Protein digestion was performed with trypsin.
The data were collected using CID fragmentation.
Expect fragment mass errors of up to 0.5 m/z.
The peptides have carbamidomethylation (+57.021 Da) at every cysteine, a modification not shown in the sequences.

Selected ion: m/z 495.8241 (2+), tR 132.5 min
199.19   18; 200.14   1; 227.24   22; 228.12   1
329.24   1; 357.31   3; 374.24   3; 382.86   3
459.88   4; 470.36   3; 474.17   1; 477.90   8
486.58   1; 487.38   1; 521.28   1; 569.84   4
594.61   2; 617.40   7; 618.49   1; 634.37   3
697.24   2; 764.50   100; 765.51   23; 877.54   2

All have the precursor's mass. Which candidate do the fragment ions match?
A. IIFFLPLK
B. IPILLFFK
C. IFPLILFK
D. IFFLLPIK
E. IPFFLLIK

IIFFLPLK, option A. Matched b and y ion counts: 10 for A, 2 for B, 2 for C, 5 for D and 3 for E.

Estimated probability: 99%
Labelled peaks:
* 199.19 = a2
* 227.24 = b2
* 357.31 = y3
* 374.24 = b3
* 382.86 = y6(2+)
* 470.36 = y4
* 521.28 = b4
* 617.40 = y5
* 618.49 = y5 isotope
* 634.37 = b5
* 764.50 = y6
* 765.51 = y6 isotope